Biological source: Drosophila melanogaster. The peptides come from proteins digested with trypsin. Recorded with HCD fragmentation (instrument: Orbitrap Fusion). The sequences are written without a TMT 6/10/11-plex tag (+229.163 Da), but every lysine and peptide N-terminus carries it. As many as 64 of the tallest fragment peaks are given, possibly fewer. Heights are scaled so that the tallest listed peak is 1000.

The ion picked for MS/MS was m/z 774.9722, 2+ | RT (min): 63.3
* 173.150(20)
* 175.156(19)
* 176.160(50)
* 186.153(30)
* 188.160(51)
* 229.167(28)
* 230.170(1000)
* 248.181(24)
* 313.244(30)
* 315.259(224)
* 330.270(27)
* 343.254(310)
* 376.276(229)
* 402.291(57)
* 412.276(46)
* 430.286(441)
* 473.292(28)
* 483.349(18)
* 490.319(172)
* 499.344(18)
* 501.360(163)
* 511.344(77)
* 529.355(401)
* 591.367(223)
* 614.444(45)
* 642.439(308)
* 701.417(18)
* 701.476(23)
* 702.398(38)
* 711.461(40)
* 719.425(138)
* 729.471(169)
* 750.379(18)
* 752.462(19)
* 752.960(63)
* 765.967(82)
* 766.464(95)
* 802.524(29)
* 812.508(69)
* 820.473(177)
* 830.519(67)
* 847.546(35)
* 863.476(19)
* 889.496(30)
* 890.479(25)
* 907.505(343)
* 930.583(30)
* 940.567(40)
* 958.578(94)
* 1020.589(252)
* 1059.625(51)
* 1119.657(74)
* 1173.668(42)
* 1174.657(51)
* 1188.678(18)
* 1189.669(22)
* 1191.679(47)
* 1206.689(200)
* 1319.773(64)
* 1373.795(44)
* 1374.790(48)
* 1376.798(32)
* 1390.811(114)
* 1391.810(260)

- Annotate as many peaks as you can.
  230.170 intact tag | 430.286 b2+ | 529.355 b3+ | 907.505 y6+ | 343.254 b1+ | 642.439 b4+ | 1020.589 y7+ | 376.276 y1+ | 315.259 a1+ | 591.367 y3+ | 1206.689 y9+ | 820.473 y5+ | 490.319 y2+ | 729.471 b5+ | 501.360 a3+ | 719.425 y4+ | 766.464 precursor-NH3++ | 958.578 b7+ | 765.967 precursor-H2O++ | 511.344 b3-H2O+ | 1119.657 y8+ | 812.508 b6-H2O+ | 830.519 b6+ | 402.291 a2+ | 1059.625 b8+ | 412.276 b2-H2O+ | 614.444 a4+ | 1173.668 b9+ | 711.461 b5-H2O+ | 940.567 b7-H2O+ | 702.398 y4-NH3+ | 930.583 a7+ | 889.496 y6-H2O+ | 802.524 a6+ | 473.292 y2-NH3+ | 890.479 y6-NH3+ | 701.476 a5+ | 1189.669 y9-NH3+ | 1188.678 y9-H2O+ | 701.417 y4-H2O+

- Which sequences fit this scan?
  LSVLSTQTNK
Conf.: 0.99

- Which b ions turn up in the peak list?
  b1, b2, b3, b4, b5, b6, b7, b8 and b9.

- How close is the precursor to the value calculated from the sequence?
  The expected m/z is 774.9717, making the error +0.6 ppm.

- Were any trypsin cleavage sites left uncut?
  It has none.

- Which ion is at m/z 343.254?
  That's b1+ at m/z 343.254, in other words the first residue (L), charge 1+.